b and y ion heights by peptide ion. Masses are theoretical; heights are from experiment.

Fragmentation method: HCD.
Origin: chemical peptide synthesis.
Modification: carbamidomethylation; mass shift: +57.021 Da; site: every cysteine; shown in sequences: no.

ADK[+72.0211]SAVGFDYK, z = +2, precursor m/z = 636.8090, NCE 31
147.11 / 22 y1
187.07 / 18 b2
310.18 / 65 y2
387.19 / 56 b3
425.20 / 28 y3
474.22 / 9 b4
482.22 / 2 b9^2+
543.78 / 7 y9^2+
545.26 / 6 b5
572.27 / 12 y4
601.29 / 3 y10^2+
629.29 / 69 y5
644.32 / 2 b6
701.35 / 3 b7
728.36 / 45 y6
799.40 / 49 y7
886.43 / 100 y8
1086.55 / 13 y9
1201.57 / 2 y10

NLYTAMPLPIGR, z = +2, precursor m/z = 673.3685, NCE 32
175.12 / 20 y1
228.13 / 51 b2
232.14 / 4 y2
326.71 / 1 y6^2+
391.20 / 28 b3
392.23 / 9 y7^2+
442.28 / 18 y4
478.27 / 1 y9^2+
492.25 / 7 b4
555.36 / 3 y5
559.80 / 1 y10^2+
563.28 / 6 b5
652.41 / 100 y6
694.32 / 5 b6
783.45 / 43 y7
854.49 / 32 y8
955.54 / 57 y9
1118.60 / 35 y10

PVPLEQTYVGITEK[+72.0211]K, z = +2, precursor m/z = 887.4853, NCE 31
147.11 / 100 y1
197.13 / 62 b2
294.18 / 13 b3
347.23 / 41 y2
536.31 / 83 b5
577.32 / 35 y4
684.36 / 2 y11^2+
747.42 / 34 y6
765.41 / 4 b7
789.42 / 48 y13^2+
846.49 / 32 y7
1009.56 / 22 y8
1027.55 / 1 b9
1110.60 / 17 y9
1238.66 / 7 y10
1367.71 / 9 y11
1480.79 / 5 y12
1577.84 / 7 y13

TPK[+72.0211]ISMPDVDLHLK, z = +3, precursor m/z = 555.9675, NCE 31
147.11 / 64 y1
199.11 / 24 b2
255.67 / 2 y4^2+
260.20 / 19 y2
313.19 / 6 y5^2+
362.72 / 9 y6^2+
365.69 / 1 b6^2+
397.26 / 41 y3
399.22 / 38 b3
414.22 / 1 b7^2+
420.23 / 2 y7^2+
468.76 / 100 y8^2+
510.34 / 37 y4
512.31 / 37 b4
521.27 / 3 b9^2+
577.80 / 1 y10^2+
599.34 / 93 b5
625.37 / 74 y5
703.85 / 3 b12^2+
724.44 / 57 y6
730.38 / 36 b6
734.40 / 6 y12^2+
827.43 / 1 b7
839.46 / 53 y7
936.51 / 64 y8
942.46 / 17 b8
1154.59 / 5 y10
1156.56 / 6 b10

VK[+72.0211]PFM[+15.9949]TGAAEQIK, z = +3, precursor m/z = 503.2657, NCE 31
147.11 / 61 y1
260.20 / 16 y2
300.19 / 100 b2
346.18 / 31 b5^2+
358.70 / 6 y7^2+
388.26 / 10 y3
396.70 / 3 b6^2+
425.21 / 43 b7^2+
460.73 / 2 b8^2+
517.30 / 46 y4
544.31 / 63 b4
588.34 / 56 y5
659.37 / 36 y6
681.34 / 24 b12^2+
691.35 / 10 b5
716.39 / 37 y7
817.44 / 54 y8
849.42 / 2 b7
920.45 / 4 b8

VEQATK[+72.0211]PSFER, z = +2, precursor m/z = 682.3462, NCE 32
175.12 / 11 y1
229.12 / 24 b2
304.16 / 2 y2
318.16 / 3 y5^2+
357.18 / 19 b3
418.22 / 2 y6^2+
428.21 / 6 b4
451.23 / 2 y3
457.23 / 1 b8^2+
468.74 / 3 y7^2+
504.26 / 1 y8^2+
529.26 / 2 b5
538.26 / 6 y4
568.29 / 3 y9^2+
632.81 / 1 y10^2+
635.31 / 100 y5
729.38 / 3 b6
835.43 / 19 y6
936.48 / 35 y7
1007.52 / 35 y8
1135.57 / 17 y9
1189.57 / 1 b10
1264.62 / 1 y10

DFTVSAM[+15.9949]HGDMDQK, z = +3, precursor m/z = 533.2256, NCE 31
138.09 / 1 y2^2+
147.11 / 62 y1
263.10 / 90 b2
275.17 / 93 y2
347.15 / 13 y6^2+
364.15 / 30 b3
390.20 / 10 y3
415.68 / 17 y7^2+
463.22 / 2 b4
489.19 / 19 y8^2+
521.24 / 28 y4
524.71 / 16 y9^2+
550.25 / 1 b5
568.23 / 100 y10^2+
604.74 / 1 b11^2+
617.76 / 36 y11^2+
662.25 / 1 b12^2+
668.29 / 50 y12^2+
693.29 / 45 y6
741.82 / 1 y13^2+
830.35 / 41 y7
962.40 / 1 b9
977.38 / 8 y8
1048.42 / 5 y9
1077.43 / 1 b10
1135.45 / 17 y10
1208.47 / 1 b11
1234.52 / 1 y11

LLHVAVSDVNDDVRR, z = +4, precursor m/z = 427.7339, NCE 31
175.12 / 29 y1
215.65 / 27 y3^2+
227.18 / 10 b2
267.67 / 1 b5^2+
273.16 / 11 y4^2+
330.17 / 2 y8^3+
330.67 / 2 y5^2+
364.23 / 29 b3
387.70 / 31 y6^2+
392.20 / 3 y10^3+
418.24 / 3 b8^2+
437.23 / 55 y7^2+
463.30 / 23 b4
494.74 / 36 y8^2+
534.34 / 26 b5
538.26 / 100 y9^2+
587.79 / 5 y10^2+
623.31 / 33 y11^2+
633.41 / 16 b6
672.85 / 4 y12^2+
767.40 / 3 b14^2+
835.47 / 4 b8

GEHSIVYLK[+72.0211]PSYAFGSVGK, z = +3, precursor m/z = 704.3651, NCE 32
147.11 / 11 y1
204.13 / 8 y2
303.20 / 5 y3
312.16 / 3 b6^2+
324.13 / 4 b3
390.23 / 7 y4
411.16 / 7 b4
414.72 / 3 y8^2+
447.26 / 13 y5
450.23 / 3 b8^2+
506.76 / 32 y10^2+
524.25 / 13 b5
550.29 / 8 b9^2+
594.32 / 15 y6
606.82 / 7 y11^2+
623.31 / 35 b6
665.36 / 16 y7
759.39 / 2 b13^2+
786.38 / 39 b7
794.42 / 1 y14^2+
828.43 / 15 y8
899.46 / 54 b8
915.46 / 24 y9
1012.51 / 100 y10
1099.58 / 8 b9
1212.63 / 6 y11

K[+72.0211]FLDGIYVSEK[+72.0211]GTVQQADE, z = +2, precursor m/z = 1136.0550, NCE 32
148.06 / 54 y1
263.09 / 80 y2
334.12 / 40 y3
348.19 / 79 b2
461.28 / 81 b3
462.18 / 95 y4
524.25 / 1 y9^2+
576.30 / 62 b4
590.24 / 100 y5
633.32 / 62 b5
689.31 / 23 y6
712.87 / 7 b11^2+
741.38 / 2 b12^2+
746.41 / 79 b6
790.36 / 8 y7
847.38 / 34 y8
909.47 / 46 b7
969.50 / 3 b16^2+
1005.01 / 1 b17^2+
1008.54 / 56 b8
1047.50 / 45 y9
1062.53 / 1 b18^2+
1095.57 / 9 b9
1176.54 / 8 y10
1224.61 / 13 b10
1263.57 / 30 y11
1362.64 / 5 y12
1424.73 / 20 b11
1481.75 / 3 b12
1525.70 / 4 y13
1582.80 / 4 b13
1695.81 / 1 y15
1809.93 / 1 b15
1810.83 / 3 y16

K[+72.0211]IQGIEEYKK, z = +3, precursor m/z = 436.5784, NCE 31
147.11 / 100 y1
219.64 / 5 y3^2+
250.15 / 9 b4^2+
275.21 / 26 y2
314.21 / 47 b2
348.68 / 8 y5^2+
433.73 / 11 y7^2+
442.27 / 27 b3
497.76 / 1 y8^2+
499.29 / 80 b4
554.31 / 8 y9^2+
567.31 / 44 y4
612.37 / 6 b5
696.36 / 40 y5
741.41 / 4 b6
809.44 / 11 y6
866.46 / 10 y7

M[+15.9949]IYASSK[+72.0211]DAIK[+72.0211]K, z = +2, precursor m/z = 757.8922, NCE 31
147.11 / 23 y1
261.13 / 100 b2
347.23 / 60 y2
424.19 / 66 b3
460.31 / 3 y3
495.23 / 2 b4
510.78 / 4 y8^2+
531.35 / 19 y4
646.38 / 19 y5
684.37 / 8 y11^2+
846.49 / 2 y6
933.53 / 35 y7
1020.56 / 24 y8
1055.47 / 4 b9
1091.59 / 50 y9
1254.66 / 42 y10
1367.74 / 1 y11

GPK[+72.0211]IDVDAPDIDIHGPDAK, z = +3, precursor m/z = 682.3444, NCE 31
147.11 / 12 y1
155.08 / 9 b2
218.15 / 21 y2
244.13 / 1 y5^2+
312.66 / 1 y6^2+
333.18 / 2 y3
355.20 / 61 b3
369.20 / 7 y7^2+
430.23 / 8 y4
468.28 / 10 b4
483.25 / 7 b9^2+
483.26 / 7 y9^2+
487.25 / 15 y5
583.31 / 6 b5
589.30 / 10 y11^2+
624.31 / 14 y6
624.81 / 6 y12^2+
682.38 / 100 b6
711.36 / 1 b13^2+
731.86 / 5 y14^2+
737.39 / 5 y7
789.38 / 3 y15^2+
797.40 / 5 b7
808.40 / 1 b15^2+
845.92 / 1 y16^2+
868.44 / 5 b8
914.44 / 3 b17^2+
945.98 / 1 y17^2+
949.96 / 1 b18^2+
965.49 / 7 b9
965.51 / 7 y9
1080.53 / 16 y10
1177.58 / 26 y11
1193.60 / 1 b11
1248.62 / 4 y12
1308.63 / 1 b12
1363.65 / 5 y13
1462.72 / 1 y14
1558.77 / 1 b14